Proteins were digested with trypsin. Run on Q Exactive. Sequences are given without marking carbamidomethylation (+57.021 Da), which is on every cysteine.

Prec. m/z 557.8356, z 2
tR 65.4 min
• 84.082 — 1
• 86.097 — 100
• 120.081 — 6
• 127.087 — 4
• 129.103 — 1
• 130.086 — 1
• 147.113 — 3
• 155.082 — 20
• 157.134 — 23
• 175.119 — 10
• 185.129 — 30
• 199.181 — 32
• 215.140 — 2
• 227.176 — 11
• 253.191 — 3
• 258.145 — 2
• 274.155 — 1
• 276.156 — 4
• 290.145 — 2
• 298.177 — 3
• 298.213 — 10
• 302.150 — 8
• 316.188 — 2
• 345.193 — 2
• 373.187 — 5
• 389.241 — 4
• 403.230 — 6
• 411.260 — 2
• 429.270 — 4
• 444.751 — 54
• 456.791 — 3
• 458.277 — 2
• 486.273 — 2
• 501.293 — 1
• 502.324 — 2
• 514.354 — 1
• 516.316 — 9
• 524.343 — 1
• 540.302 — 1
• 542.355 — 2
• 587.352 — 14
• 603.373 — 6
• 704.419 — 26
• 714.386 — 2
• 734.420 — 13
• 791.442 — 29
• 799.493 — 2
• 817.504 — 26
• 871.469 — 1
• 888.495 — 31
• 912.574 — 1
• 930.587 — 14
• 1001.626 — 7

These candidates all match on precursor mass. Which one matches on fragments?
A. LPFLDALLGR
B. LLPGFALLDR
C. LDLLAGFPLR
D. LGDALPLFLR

It's B: LLPGFALLDR.

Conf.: 99%
Peak annotations: 86.097 [L/I immonium], 444.751 [y8²⁺], 199.181 [a2], 888.495 [y8], 791.442 [y7], 155.082 [PG internal], 587.352 [y5], 734.420 [y6], 227.176 [b2], 175.119 [y1], 516.316 [y4], 302.150 [PGF internal], 120.081 [F immonium], 403.230 [y3], 373.187 [PGFA internal], 127.087 [PG-CO internal], 290.145 [y2], 486.273 [PGFAL internal], 501.293 [y9²⁺], 871.469 [y8-NH3]
Probably mixed in: LAILTTLLEK (2+, m/z 557.86): 147.113 [y1], 185.129 [b2], 276.156 [y2], 298.213 [b3], 389.241 [y3], 502.324 [y4], 603.373 [y5], 704.419 [y6], 817.504 [y7], 930.587 [y8], 1001.626 [y9]